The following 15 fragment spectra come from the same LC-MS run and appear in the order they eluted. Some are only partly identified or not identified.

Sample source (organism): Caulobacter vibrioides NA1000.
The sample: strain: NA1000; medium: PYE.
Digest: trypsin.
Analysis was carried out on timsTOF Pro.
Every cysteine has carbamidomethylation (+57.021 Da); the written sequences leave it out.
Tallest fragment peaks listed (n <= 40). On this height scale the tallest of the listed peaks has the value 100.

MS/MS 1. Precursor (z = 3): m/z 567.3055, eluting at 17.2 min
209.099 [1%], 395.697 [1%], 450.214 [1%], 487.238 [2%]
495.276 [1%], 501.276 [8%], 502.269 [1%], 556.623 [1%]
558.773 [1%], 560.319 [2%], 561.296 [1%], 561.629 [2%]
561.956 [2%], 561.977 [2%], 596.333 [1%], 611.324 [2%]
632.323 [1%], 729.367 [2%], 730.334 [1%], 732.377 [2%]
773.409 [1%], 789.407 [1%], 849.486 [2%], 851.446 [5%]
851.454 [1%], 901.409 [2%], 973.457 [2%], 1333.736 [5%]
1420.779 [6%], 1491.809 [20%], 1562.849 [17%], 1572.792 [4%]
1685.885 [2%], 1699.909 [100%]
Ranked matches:
#1 HAASLTGGRPGVLHGNR [0.90]
Fragment assignments: precursor 1699.909, y15 1491.809, y16 1562.849, y14 1420.779, y13 1333.736, b9 851.446, y11++ 560.319, precursor-NH3+++ 561.629, y8 849.486, y5 596.333, precursor-H2O+++ 561.296, b2 209.099, y16-NH3++ 773.409

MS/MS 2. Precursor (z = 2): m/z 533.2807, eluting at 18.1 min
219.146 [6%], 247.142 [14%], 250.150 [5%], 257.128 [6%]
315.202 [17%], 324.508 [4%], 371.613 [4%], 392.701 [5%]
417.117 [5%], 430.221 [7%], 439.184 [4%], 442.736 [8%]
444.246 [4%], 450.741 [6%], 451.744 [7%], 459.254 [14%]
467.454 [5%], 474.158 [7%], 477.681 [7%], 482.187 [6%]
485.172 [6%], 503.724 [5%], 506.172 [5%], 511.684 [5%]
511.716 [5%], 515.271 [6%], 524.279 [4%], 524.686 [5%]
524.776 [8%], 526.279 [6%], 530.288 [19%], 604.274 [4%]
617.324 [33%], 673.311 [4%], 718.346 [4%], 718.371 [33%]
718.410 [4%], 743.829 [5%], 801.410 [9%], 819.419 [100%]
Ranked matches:
#1 FVTTSAGSPAK [0.99]
Fragment assignments: y9 819.419, y7 617.324, y8 718.371, y6 530.288, y3 315.202, b2 247.142, y5 459.254, y9-H2O 801.410, a2 219.146, y10-H2O++ 450.741, precursor-H2O++ 524.279

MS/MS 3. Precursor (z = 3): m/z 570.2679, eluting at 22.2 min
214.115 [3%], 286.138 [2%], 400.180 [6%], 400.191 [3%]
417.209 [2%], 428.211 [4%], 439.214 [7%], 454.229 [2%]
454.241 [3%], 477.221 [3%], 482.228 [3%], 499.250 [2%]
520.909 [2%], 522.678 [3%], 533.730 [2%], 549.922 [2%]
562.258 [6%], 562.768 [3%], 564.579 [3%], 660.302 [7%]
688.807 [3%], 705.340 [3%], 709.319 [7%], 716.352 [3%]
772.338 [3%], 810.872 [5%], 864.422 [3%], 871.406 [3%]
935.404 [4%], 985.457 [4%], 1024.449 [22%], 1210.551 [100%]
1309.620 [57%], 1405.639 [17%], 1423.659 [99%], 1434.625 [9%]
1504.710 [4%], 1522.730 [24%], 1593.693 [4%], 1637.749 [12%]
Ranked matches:
#1 ADVNVSVCRPGDYEK [0.99]
Fragment assignments: y10 1210.551, y12 1423.659, y11 1309.620, y13 1522.730, y8 1024.449, y12-H2O 1405.639, y14 1637.749, y3 439.214, b4 400.180, y9++ 562.258, y14-NH3++ 810.872, int. DVNV 428.211, y13-H2O 1504.710, y7 864.422, b5-NH3 482.228, b5 499.250, b3 286.138

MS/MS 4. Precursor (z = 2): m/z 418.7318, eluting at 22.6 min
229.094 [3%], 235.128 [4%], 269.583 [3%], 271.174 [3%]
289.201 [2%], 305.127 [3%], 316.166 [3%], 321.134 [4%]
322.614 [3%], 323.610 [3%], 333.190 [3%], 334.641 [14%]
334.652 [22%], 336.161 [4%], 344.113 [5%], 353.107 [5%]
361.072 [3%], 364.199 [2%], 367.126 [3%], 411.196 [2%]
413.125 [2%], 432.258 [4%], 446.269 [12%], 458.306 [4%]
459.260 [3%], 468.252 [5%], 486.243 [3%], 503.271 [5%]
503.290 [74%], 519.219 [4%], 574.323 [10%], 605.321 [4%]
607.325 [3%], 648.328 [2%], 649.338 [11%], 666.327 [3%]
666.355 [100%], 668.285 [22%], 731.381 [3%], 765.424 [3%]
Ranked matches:
#1 AVYGLGTR [0.99]
Fragment assignments: y6 666.355, y5 503.290, y4 446.269, y6-NH3 649.338, y7 765.424, b3-H2O 316.166, y3 333.190

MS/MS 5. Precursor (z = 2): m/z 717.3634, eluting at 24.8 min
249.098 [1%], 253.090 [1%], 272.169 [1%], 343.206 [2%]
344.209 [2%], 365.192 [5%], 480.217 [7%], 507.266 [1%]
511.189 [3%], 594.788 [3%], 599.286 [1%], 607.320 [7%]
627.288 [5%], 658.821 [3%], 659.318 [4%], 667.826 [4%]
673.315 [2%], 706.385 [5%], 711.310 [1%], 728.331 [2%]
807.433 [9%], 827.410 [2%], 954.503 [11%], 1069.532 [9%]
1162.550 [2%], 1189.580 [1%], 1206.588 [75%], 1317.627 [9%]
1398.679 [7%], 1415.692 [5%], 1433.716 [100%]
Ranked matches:
#1 AGVAAGMSIDAFAPR [0.60]
Fragment assignments: precursor 1433.716, y12 1206.588, b8-H2O 627.288, y6-NH3 659.318, y12-H2O++ 594.788, b13 1162.550, y3 343.206, y2 272.169, y12-NH3 1189.580

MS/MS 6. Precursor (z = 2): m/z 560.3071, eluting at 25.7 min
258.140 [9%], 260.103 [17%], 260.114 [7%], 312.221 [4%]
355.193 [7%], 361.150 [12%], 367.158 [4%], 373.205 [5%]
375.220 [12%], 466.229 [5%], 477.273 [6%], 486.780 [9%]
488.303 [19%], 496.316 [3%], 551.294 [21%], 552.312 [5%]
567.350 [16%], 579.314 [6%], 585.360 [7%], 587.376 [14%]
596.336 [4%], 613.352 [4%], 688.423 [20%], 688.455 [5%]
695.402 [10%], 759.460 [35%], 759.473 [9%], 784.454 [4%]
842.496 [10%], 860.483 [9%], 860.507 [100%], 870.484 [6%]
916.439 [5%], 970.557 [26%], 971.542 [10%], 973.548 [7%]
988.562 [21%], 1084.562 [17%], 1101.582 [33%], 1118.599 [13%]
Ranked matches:
#1 MQTATVLVEK [0.99]
Fragment assignments: y8 860.507, y7 759.460, y9-H2O 970.557, precursor-H2O++ 551.294, y9 988.562, y6 688.423, y4 488.303, b2 260.103, y5 587.376, y3 375.220, b3 361.150, y8-H2O 842.496, y9-NH3 971.542, y2-H2O 258.140, int. TATV 373.205

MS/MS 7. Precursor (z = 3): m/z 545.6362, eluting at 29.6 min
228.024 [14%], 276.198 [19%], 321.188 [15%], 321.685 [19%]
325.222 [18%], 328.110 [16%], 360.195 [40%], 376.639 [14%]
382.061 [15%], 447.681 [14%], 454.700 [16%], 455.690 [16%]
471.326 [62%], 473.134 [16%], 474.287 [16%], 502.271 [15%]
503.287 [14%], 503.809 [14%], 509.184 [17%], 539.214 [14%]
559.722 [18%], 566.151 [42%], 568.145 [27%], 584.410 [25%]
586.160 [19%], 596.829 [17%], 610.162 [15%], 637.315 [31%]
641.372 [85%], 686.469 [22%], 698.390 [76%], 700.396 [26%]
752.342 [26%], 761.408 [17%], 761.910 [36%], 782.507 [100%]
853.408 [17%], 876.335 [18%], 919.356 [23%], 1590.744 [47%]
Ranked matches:
#1 IPDVPDDTPTIPVKK [0.90]
Fragment assignments: y7 782.507, y4 471.326, b6 637.315, b7 752.342, y5 584.410, int. PVK 325.222, y14++ 761.408, y11-H2O++ 596.829, int. PDD 328.110

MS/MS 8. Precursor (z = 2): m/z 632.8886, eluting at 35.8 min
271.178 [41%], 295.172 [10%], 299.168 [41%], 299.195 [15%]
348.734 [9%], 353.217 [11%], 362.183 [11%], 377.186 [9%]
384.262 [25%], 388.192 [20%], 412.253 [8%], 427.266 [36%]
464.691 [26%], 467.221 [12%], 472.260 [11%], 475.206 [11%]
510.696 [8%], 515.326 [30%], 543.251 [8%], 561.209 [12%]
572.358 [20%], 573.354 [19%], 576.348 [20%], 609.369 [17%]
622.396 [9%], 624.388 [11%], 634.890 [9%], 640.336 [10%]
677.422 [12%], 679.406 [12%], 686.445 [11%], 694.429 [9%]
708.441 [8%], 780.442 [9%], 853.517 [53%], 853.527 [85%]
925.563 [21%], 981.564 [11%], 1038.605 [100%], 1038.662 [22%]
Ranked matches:
#1 IIGGAPALGAAVVR [0.90]
Fragment assignments: y12 1038.605, y9 853.527, y9++ 427.266, y5 515.326, a5 384.262, y13++ 576.348, y6 572.358, int. APAL 353.217, precursor-NH3++ 624.388, b5 412.253

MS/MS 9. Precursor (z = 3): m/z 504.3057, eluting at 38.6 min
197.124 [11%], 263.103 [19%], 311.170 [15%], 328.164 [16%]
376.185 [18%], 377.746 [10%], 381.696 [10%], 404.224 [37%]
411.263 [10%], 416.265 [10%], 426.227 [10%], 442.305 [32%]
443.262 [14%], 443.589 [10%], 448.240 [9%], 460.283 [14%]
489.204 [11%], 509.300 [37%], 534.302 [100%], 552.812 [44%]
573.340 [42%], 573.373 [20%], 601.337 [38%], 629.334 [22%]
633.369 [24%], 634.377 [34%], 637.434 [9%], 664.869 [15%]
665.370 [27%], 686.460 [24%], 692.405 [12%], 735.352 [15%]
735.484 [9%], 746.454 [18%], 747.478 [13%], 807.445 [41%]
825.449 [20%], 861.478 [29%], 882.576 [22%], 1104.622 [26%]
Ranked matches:
#1 RGNVTTPVLILTAR [0.90]
Fragment assignments: b8-H2O 807.445, a6 601.337, b8-H2O++ 404.224, y6 686.460, y8 882.576, b6 629.334, b8 825.449, y5 573.373, y4-NH3 443.262, y4 460.283

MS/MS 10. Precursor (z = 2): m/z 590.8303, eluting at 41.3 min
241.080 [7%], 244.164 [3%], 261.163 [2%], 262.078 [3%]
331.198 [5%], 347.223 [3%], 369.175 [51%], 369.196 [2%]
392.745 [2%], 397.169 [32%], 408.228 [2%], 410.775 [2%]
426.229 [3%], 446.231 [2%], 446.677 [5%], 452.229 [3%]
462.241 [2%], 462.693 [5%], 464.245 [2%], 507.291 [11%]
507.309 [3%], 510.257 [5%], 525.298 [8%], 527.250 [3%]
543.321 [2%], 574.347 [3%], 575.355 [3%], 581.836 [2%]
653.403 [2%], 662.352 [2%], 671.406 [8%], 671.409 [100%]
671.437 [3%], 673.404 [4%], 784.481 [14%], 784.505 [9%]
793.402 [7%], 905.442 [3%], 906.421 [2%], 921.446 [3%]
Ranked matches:
#1 (pyro)-QEGVLPGGLTVK [0.90]
Fragment assignments: y7 671.409, a4 369.175, b4 397.169, y8 784.481, int. PGGLTV 525.298, b2 241.080, b5 510.257, y3 347.223, y6 574.347, int. PGGLT 426.229, y8++ 392.745, precursor-H2O++ 581.836, y7-H2O 653.403

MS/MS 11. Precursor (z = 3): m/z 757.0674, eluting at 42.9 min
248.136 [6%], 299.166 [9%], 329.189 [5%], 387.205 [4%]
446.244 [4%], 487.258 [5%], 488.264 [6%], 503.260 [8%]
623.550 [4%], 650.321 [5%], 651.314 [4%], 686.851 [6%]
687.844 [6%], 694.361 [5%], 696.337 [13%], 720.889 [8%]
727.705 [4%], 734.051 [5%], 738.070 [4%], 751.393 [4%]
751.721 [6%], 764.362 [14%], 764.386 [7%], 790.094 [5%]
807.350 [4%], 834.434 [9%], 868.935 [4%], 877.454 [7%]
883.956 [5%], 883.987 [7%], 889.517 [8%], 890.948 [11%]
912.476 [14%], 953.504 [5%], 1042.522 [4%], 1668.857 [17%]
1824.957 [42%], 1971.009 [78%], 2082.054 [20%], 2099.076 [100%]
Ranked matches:
#1 AVQFGVNNYCVKPFTVQGLK [0.90]
Fragment assignments: y18 2099.076, y17 1971.009, y18-NH3 2082.054, y16++ 912.476, b3 299.166, y14++ 834.434, y8 889.517, b5 503.260, precursor-NH3+++ iso1 751.721, y15++ 883.956, b4 446.244, precursor-NH3+++ 751.393

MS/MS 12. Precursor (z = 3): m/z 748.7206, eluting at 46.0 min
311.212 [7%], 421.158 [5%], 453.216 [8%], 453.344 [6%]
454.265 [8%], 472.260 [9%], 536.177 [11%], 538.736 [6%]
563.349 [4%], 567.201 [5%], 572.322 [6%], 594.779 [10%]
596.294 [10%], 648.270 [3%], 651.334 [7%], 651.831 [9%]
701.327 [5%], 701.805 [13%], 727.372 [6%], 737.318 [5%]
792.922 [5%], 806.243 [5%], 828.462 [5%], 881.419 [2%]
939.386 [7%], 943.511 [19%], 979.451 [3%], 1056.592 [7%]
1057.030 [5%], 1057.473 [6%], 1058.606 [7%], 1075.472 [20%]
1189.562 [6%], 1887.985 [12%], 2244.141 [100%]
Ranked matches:
#1 LDKDTSGLILITDDGDFLHR [0.90]
Fragment assignments: precursor 2244.141, y9 1075.472, b9 943.511, y10++ 594.779, b9++ 472.260, y11++ iso1 651.831, y11++ 651.334, b10 1056.592, int. LILI 453.344, y9-H2O 1057.473, y4 572.322, y19-H2O++ 1057.030, y14++ 792.922

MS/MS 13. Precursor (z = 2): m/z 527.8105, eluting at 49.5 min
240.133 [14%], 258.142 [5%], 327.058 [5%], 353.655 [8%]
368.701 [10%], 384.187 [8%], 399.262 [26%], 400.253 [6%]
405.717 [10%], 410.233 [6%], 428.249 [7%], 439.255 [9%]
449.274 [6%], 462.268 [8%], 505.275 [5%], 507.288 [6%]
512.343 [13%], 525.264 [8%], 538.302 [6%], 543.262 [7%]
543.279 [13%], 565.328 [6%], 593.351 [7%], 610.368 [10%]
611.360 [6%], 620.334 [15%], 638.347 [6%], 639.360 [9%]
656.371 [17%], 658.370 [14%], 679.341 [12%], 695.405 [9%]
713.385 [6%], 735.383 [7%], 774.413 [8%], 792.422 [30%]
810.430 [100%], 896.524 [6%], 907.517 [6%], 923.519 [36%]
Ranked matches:
#1 EKGLDLPGIL [0.99]
Fragment assignments: b8 810.430, b9 923.519, b8-H2O 792.422, y4 399.262, b6 656.371, b2-H2O 240.133, b5 543.279, y5 512.343, b7-NH3++ 368.701, b8++ 405.717, int. LDLP 439.255, b5-H2O 525.264, b9++ 462.268, b4 428.249, b6-H2O 638.347, a4 400.253, b4-H2O 410.233, b2 258.142

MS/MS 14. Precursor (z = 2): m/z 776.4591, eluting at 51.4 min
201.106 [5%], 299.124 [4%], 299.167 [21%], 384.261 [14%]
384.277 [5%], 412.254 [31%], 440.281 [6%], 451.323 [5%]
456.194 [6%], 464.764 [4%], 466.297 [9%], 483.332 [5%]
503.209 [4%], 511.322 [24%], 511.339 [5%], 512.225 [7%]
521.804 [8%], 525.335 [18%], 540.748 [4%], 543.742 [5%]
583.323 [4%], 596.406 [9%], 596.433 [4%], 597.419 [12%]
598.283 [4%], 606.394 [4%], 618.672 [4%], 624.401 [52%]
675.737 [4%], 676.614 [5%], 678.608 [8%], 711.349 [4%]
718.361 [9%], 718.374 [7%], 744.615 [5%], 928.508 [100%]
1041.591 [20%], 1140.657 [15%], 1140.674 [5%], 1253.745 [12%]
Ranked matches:
#1 AAGVLVLPLSGAGDLAK [0.90]
Fragment assignments: y10 928.508, b7 624.401, b5 412.254, b6 511.322, b4 299.167, y11 1041.591, y12 1140.657, a5 384.261, y13 1253.745, a7 596.406, y8 718.374, b7-H2O 606.394

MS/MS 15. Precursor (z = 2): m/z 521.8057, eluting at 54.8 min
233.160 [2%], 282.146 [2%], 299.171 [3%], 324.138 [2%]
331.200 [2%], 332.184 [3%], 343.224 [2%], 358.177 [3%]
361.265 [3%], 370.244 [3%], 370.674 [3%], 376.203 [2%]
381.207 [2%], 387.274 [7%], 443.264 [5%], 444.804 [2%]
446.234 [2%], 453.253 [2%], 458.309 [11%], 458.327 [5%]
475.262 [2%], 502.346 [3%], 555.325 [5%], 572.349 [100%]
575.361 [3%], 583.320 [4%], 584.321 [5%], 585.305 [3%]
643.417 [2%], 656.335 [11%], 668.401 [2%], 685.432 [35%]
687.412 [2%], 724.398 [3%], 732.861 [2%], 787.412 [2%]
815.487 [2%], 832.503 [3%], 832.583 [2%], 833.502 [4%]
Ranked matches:
#1 (pyro)-QVFINALVR [0.99]
Fragment assignments: y5 572.349, y6 685.432, y4 458.309, b6 656.335, y3 387.274, y5-NH3 555.325, b3 358.177, y7 832.503, y3-NH3 370.244, int. INA 299.171, b5 585.305, y6++ 343.224, y6-NH3 668.401, y7-NH3 815.487, b4-H2O 453.253